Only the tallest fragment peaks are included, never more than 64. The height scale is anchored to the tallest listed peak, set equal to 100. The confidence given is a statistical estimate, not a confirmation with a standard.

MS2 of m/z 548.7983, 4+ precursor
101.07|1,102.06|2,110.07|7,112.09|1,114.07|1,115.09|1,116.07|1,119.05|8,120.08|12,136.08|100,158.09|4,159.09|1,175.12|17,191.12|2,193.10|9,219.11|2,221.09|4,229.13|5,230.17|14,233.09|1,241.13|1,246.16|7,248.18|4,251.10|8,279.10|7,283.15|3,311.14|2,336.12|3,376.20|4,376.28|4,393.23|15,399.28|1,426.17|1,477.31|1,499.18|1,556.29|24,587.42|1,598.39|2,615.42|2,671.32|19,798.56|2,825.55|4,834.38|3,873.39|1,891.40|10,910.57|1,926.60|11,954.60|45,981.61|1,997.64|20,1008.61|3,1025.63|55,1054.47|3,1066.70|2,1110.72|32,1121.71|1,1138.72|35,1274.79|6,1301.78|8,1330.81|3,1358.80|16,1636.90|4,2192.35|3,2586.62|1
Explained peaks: 102.06 immonium E | 112.09 immonium R-NH3 | 120.08 immonium F | 136.08 immonium Y | 158.09 y1-NH3 | 175.12 y1 | 191.12 internal FA-CO | 193.10 internal YG-CO | 219.11 internal FA | 221.09 internal YG | 229.13 y2-NH3 | 230.17 cleaved tag | 241.13 b2-NH3 | 246.16 y2 | 251.10 internal YD-CO | 279.10 internal YD | 283.15 internal YF-CO | 311.14 internal YF | 336.12 internal GYD | 376.20 y3-NH3 | 393.23 y3 | 426.17 internal DYF | 499.18 internal YGYD | 556.29 y4 | 587.42 a3 | 598.39 b3-NH3 | 615.42 b3 | 671.32 y5 | 825.55 b5 | 834.38 y6 | 873.39 y7-H2O | 891.40 y7 | 926.60 a6 | 954.60 b6 | 997.64 a7 | 1008.61 b7-NH3 | 1025.63 b7 | 1054.47 y8 | 1110.72 a8 | 1138.72 b8 | 1301.78 b9 | 1330.81 a10 | 1358.80 b10 | 1636.90 b12
Plausible peptides:
- TRK(+229.16)PLEALYGYDYFAR, secure
Modifications: a TMT 6/10/11-plex tag on K3
Molecular formula: C100[13C]4H155N24[15N]O27
Theoretical neutral mass: 2191.1629 Da
Precursor error: +0.6 ppm
Intensity explained: 91%
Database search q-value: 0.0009
Source protein: Serine hydrolase BPHL (BPHL, Q86WA6)
Species: Homo sapiens
Measured neutral mass: 2191.164 Da
Order taken from the database: T1-K3, P4-L5

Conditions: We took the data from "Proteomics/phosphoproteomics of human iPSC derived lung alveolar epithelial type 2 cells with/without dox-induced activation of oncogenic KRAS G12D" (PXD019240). The sample analysed here came from Homo sapiens. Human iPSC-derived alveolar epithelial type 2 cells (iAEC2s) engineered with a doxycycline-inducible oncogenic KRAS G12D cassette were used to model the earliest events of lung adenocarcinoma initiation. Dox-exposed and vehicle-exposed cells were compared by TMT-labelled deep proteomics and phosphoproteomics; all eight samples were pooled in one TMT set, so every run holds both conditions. The sample: strain: iPSC line with NKX2-1 GFP and SFTPC tdTomato reporters; material: iPSC-derived alveolar epithelial type 2 cells; genotype: doxycycline-inducible KRAS G12D in AAVS1; extract: whole proteome; tmt mix: doxycycline vs vehicle. The digestion used trypsin. Instrument of acquisition: Q Exactive HF-X. The peak lists were processed by MaxQuant, which moves fragments of known charge to their 1+ m/z.